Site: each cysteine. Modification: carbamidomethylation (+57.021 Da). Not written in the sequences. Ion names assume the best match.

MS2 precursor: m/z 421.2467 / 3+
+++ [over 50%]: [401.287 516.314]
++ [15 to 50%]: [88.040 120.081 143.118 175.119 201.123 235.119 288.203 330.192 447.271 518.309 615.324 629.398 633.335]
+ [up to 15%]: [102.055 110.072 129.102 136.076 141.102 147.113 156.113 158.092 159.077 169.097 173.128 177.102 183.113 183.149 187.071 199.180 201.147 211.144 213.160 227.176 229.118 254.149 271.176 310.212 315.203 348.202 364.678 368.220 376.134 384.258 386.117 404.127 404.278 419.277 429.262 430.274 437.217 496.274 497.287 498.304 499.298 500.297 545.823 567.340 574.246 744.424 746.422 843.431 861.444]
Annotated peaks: 175.119 is y1+ +R | 288.203 is y2+ +I | 401.287 is y3+ +L | 201.147 is y3++ | 516.314 is y4+ +D | 629.398 is y5+ +L | 315.203 is y5++ | 744.424 is y6+ +D | 235.119 is b2+ +HP | 348.202 is b3+ +L | 447.271 is b4+ +V | 518.309 is b5+ +A | 633.335 is b6+ +D | 746.422 is b7+ +L | 861.444 is b8+ +D | 158.092 is y1-NH3+ | 271.176 is y2-NH3+ | 384.258 is y3-NH3+ | 498.304 is y4-H2O+ | 330.192 is b3-H2O+ | 429.262 is b4-H2O+ | 500.297 is b5-H2O+ | 615.324 is b6-H2O+ | 843.431 is b8-H2O+ | 419.277 is a4+ | 159.077 is int AD-CO | 183.149 is int PL-CO | 187.071 is int AD | 199.180 is int LI-CO | 201.123 is int DL-CO | 211.144 is int PL | 213.160 is int LV | 227.176 is int LI | 229.118 is int DL | 310.212 is int PLV | 496.274 is int PLVAD | 88.040 is imm D | 110.072 is imm H
Candidate: HPLVADLDLIR
Est. probability: 99%
Modified residues: none
Chemical formula: C57H96N16O16
Calculated monoisotopic mass: 1260.7190 Da
Error: -0.6 ppm
Cleavages seen: 9 of 10
Precursor neutral mass: 1260.718 Da
Order not shown by the fragments: H1-P2

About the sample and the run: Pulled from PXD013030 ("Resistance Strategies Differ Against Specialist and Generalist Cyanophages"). The study examines how naturally resistant marine Synechococcus cyanobacteria resist infection by specialist and generalist cyanophages, and whether resistance acts outside the cell (blocking entry) or inside it (arrest during infection). Proteomics was run on cyanobacterial cultures infected with cyanophages, plus an uninfected culture. Recorded for this sample: organism: Synechococcus; treatment: uninfected. Proteolysis: trypsin. Instrument: Q Exactive (fragmentation by HCD).